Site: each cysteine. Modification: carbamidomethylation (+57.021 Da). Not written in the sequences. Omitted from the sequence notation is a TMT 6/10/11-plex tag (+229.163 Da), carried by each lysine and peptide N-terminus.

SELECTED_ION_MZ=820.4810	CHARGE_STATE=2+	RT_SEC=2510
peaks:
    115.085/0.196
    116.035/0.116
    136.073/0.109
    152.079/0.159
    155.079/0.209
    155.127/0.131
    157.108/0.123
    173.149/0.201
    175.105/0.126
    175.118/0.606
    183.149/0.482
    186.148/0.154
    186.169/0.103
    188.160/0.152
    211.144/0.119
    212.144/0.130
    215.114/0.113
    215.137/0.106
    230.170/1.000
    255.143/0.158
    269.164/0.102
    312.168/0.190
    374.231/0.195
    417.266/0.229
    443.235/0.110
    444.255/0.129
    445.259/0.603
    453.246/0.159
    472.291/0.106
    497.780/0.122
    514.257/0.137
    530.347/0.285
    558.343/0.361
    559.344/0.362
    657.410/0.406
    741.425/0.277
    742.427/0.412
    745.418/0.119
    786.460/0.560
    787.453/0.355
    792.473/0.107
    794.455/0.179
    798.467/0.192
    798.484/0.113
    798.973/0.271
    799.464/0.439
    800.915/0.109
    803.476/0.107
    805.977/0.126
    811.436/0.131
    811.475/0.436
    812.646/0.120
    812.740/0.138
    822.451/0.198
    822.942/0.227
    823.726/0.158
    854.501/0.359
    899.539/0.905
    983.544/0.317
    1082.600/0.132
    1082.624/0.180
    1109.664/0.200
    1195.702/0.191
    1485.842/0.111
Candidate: GSAIVELPITTGPR
How sure: high, 99%
Formula: C70[13C]4H127N18[15N]O22
Theoretical neutral mass: 1638.9508 Da
Precursor error: -2.0 ppm
Explained intensity: 56%
Cleavages seen: 8 of 13
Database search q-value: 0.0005
Neutral mass: 1638.947 Da
Identified fragments:
| m/z | ion |
|---|---|
| 175.12 | y1 |
| 741.43 | y7 |
| 854.50 | y8 |
| 983.54 | y9 |
| 1082.62 | y10 |
| 1195.70 | y11 |
| 374.23 | b2 |
| 445.26 | b3 |
| 558.34 | b4 |
| 657.41 | b5 |
| 786.46 | b6 |
| 899.54 | b7 |
| 1109.66 | b9 |
| 157.11 | y1-18 |
| 255.14 | y2-17 |
| 312.17 | y3-17 |
| 514.26 | y5-17 |
| 417.27 | a3 |
| 530.35 | a4 |
| 811.48 | prec-18^2+ |
| 183.15 | internal LP-28 |
| 211.14 | internal LP |
| 215.14 | internal IT |
| 230.17 | whole tag |

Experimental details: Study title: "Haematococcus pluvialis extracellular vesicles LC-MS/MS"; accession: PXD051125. Experimental condition: organism: Haematococcus pluvialis; material: extracellular vesicles from culture medium; treatment: high light (350 µmol/m2/s) and sodium acetate (45 mM) stress; extract: exosome protein extraction kit, tryptic peptides; method: TMT labelling, HPLC fractionation, LC-MS/MS. Proteins were cut into peptides with trypsin.